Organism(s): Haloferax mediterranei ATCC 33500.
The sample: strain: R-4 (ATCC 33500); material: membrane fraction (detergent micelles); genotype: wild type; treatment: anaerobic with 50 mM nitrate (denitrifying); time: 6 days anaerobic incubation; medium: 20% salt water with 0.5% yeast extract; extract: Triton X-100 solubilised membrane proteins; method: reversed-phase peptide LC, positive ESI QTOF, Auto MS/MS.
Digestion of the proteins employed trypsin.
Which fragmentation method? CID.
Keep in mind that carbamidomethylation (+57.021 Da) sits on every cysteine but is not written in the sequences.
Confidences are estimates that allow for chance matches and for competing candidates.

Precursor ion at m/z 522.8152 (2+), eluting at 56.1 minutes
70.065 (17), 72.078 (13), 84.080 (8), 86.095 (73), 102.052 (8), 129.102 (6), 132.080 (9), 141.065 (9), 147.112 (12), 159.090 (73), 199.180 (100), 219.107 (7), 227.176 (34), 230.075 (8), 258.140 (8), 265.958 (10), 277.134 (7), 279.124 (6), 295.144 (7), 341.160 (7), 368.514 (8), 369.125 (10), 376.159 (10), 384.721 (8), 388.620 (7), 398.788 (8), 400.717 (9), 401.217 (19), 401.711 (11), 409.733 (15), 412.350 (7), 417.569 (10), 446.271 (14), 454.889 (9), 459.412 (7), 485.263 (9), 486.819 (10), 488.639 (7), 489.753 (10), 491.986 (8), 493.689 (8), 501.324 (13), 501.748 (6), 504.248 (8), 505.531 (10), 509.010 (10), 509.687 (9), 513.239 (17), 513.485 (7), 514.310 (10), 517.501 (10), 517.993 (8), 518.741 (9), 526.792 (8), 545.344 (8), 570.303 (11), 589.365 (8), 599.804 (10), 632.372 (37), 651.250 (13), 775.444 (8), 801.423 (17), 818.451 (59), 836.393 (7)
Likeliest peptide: LLWSVK[Carbamyl]QK
Chance of being right: 90%
Lower-ranked matches: -
Modifications: carbamylation on K6
Theoretical neutral mass: 1043.6128 Da
Explained intensity: 51%
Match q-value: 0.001
Organism: Haloferax mediterranei
Order not fixed by the main ion series: K6-Q7
Assigned peaks:
70.065 17 n/a
72.078 13 n/a
84.080 8 imm(K-NH3)
86.095 73 imm(L/I)
102.052 8 n/a
129.102 6 y1-H2O
132.080 9 n/a
141.065 9 n/a
147.112 12 y1
159.090 73 imm(W)
199.180 100 a2
219.107 7 n/a
227.176 34 b2
230.075 8 n/a
258.140 8 n/a
265.958 10 n/a
277.134 7 n/a
279.124 6 n/a
295.144 7 n/a
341.160 7 n/a
368.514 8 n/a
369.125 10 n/a
376.159 10 n/a
384.721 8 n/a
388.620 7 n/a
398.788 8 n/a
400.717 9 n/a
401.217 19 y6-NH3 2+
401.711 11 n/a
409.733 15 y6 2+
412.350 7 n/a
417.569 10 n/a
446.271 14 y3
454.889 9 n/a
459.412 7 n/a
485.263 9 n/a
486.819 10 n/a
488.639 7 n/a
489.753 10 n/a
491.986 8 n/a
493.689 8 n/a
501.324 13 n/a
501.748 6 n/a
504.248 8 n/a
505.531 10 n/a
509.010 10 n/a
509.687 9 n/a
513.239 17 n/a
513.485 7 n/a
514.310 10 n/a
517.501 10 n/a
517.993 8 n/a
518.741 9 n/a
526.792 8 n/a
545.344 8 y4
570.303 11 n/a
589.365 8 n/a
599.804 10 n/a
632.372 37 y5
651.250 13 n/a
775.444 8 n/a
801.423 17 y6-NH3
818.451 59 y6
836.393 7 n/a